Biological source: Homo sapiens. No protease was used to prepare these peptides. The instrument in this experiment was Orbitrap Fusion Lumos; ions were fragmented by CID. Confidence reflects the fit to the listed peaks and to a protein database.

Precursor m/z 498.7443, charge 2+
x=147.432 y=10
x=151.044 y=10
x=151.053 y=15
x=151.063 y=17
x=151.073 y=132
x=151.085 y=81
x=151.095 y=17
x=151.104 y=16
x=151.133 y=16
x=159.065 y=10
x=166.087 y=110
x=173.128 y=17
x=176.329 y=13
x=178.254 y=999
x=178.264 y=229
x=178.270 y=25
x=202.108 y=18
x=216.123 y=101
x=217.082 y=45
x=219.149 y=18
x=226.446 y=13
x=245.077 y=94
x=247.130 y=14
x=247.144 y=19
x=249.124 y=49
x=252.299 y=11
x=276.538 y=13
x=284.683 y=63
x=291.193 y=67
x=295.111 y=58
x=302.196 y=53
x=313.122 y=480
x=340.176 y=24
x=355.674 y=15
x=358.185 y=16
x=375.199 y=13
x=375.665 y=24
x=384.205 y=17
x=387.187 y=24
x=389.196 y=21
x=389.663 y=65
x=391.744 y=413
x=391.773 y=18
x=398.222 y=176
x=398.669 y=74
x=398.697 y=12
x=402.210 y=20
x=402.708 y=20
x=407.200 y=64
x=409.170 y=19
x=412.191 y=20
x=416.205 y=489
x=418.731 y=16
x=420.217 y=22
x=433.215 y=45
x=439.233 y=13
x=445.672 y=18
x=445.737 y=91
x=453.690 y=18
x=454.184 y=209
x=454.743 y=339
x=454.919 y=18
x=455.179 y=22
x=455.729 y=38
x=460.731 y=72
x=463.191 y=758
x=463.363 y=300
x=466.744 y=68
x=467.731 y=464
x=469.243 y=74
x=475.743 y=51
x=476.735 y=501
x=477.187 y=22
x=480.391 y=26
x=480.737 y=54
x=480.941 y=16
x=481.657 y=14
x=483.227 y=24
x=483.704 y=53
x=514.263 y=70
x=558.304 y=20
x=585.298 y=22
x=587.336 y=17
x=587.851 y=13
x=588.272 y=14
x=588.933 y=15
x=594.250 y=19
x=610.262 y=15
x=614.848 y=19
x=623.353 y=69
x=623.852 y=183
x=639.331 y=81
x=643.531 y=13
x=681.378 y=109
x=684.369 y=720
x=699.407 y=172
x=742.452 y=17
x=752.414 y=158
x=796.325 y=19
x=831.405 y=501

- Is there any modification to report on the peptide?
  Yes, record oxidation on M7.

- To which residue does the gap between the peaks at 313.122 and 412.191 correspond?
  A difference of 99.069 is observed; it matches valine (V), residue mass 99.068.

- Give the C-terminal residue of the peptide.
  Residue: phenylalanine (F).

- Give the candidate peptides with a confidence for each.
  DELRAVM[Oxidation]F (prob. 99%)

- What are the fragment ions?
  b6: 684.369
b7: 831.405
b7++: 416.205
y2: 313.122
y6: 752.414
y1: 166.087
b2: 245.077
y5: 639.331
b4: 514.263
precursor-CH4SO++: 466.744
b7-H2O++: 407.200
y2-H2O: 295.111
b4-NH3++: 249.124
a2: 217.082
y4: 483.227
b5: 585.298
y3: 412.191

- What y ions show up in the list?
  y1, y2, y3, y4, y5 and y6.

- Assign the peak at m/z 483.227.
  The m/z 483.227 peak is y4, meaning the last 4 residues (AVMF), charge 1+.

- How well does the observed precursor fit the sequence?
  Calculated m/z: 498.7446; error: -0.6 ppm.